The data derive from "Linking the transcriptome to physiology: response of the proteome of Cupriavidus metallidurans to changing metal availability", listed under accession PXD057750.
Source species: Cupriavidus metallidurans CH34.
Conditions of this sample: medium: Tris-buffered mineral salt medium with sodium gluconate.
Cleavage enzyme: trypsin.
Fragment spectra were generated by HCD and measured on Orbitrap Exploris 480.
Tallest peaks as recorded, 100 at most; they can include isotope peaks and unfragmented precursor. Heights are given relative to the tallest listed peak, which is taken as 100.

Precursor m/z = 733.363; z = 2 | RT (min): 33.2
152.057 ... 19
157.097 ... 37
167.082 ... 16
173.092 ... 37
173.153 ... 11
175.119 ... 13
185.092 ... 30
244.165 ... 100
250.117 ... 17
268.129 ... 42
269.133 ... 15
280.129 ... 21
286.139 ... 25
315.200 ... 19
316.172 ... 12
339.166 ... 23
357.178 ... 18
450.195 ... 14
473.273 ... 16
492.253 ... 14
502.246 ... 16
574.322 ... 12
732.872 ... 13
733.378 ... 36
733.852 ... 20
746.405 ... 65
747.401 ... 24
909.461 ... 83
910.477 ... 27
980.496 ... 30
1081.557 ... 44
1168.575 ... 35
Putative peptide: EAPSTAYATTSAAPK - 99%
Mods: none
Molecular formula: C63H100N16O24
Explained intensity: 71%
Bond coverage: 9 of 14
From protein: glycerophosphodiester phosphodiesterase (glpQ, Q1LRB5)
Protein positions: 36-50
Fragment ions: 157.10 internal-PS-CO, 167.08 internal-PS-H2O, 173.09 a2, 185.09 internal-PS, 244.17 y2, 268.13 internal-PST-H2O, 269.13 internal-PST-H2O iso1, 280.13 b3-H2O, 286.14 internal-PST, 315.20 y3, 357.18 internal-APST, 473.27 y5, 574.32 y6, 746.41 y8, 909.46 y9, 980.50 y10, 1081.56 y11, 1168.58 y12